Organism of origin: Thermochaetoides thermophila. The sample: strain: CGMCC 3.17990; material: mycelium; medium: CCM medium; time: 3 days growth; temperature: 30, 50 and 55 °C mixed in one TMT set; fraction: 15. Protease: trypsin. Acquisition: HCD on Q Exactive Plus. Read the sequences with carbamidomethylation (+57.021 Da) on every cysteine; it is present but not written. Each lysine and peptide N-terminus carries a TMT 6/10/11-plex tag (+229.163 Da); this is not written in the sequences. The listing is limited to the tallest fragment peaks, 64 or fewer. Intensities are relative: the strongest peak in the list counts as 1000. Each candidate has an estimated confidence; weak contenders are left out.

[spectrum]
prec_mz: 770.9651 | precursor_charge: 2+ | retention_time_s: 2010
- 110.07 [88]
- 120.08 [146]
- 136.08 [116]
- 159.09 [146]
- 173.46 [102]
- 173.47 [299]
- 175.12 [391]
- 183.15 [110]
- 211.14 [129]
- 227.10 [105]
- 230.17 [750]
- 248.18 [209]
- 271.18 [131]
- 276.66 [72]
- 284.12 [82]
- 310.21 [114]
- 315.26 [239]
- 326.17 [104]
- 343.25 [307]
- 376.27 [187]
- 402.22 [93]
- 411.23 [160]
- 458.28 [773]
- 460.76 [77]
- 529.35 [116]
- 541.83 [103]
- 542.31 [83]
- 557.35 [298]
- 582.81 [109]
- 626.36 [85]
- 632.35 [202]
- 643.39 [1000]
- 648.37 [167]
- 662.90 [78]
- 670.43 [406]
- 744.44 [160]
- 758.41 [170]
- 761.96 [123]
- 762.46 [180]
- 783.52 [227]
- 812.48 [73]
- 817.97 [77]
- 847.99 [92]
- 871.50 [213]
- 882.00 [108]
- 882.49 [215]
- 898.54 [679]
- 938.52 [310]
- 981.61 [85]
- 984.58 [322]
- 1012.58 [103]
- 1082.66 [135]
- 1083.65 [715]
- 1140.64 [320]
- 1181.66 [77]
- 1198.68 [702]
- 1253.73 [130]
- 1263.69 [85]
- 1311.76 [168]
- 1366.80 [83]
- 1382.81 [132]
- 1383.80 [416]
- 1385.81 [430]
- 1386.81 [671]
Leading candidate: IDVLIN(+0.98)NAGILR - 0.99
Modified residues: deamidation on N6
Monoisotopic mass: 1539.9187 Da
Cleavages seen: 10 of 11
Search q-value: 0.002
From protein: Peroxisomal hydratase-dehydrogenase-epimerase (CTHT_0039010, G0S3V4)
Protein positions: 92-103
Taxon: Chaetomium thermophilum
Observed mass: 1539.916 Da
Interpreted peaks: {"y6": 643.39, "b2": 458.28, "whole tag": 230.17, "y10": 1083.65, "y11": 1198.68, "b6": 898.54, "b4": 670.43, "y1": 175.12, "y9": 984.58, "b9": 1140.64, "b1": 343.25, "b3": 557.35, "a1": 315.26, "b5": 783.52, "y8": 871.50, "prec-NH3++": 762.46, "y7": 758.41, "y2-NH3": 271.18, "b10": 1253.73, "prec-H2O++": 761.96, "b7": 1012.58, "y6-NH3": 626.36, "b11": 1366.80, "y11-NH3": 1181.66}